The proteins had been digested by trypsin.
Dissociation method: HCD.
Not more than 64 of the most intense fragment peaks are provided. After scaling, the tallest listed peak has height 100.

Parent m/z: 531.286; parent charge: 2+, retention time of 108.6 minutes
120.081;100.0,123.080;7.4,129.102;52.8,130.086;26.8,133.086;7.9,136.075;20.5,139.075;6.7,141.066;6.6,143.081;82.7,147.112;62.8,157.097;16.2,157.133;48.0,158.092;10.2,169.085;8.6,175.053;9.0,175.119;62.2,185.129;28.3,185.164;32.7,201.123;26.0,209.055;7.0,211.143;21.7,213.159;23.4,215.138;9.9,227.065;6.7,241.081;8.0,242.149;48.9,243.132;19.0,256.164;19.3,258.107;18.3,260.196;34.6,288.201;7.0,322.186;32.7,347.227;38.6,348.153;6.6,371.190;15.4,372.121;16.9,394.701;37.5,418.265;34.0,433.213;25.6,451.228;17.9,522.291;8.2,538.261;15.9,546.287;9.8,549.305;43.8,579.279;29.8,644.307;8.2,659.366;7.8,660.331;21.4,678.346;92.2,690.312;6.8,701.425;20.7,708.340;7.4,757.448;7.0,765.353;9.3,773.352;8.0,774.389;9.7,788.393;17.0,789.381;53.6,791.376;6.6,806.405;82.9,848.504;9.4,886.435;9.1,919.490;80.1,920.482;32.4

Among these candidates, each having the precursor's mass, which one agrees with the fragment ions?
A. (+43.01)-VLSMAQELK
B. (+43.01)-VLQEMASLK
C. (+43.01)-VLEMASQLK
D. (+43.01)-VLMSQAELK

B = (+43.01)-VLQEMASLK.

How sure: very high
Assigned peaks: y1 = 147.112 | y2 = 260.196 | y3 = 347.227 | y4 = 418.265 | y5 = 549.305 | y6 = 678.346 | y7 = 806.405 | y8 = 919.490 | b1 = 143.081 | b2 = 256.164 | b5 = 644.307 | y1-H2O = 129.102 | y1-NH3 = 130.086 | y4-NH3++ = 201.123 | y6-H2O = 660.331 | y7-H2O = 788.393 | y7-NH3 = 789.381 | y7-H2O++ = 394.701 | internal LQ = 242.149 | internal QE = 258.107 | internal LQE = 371.190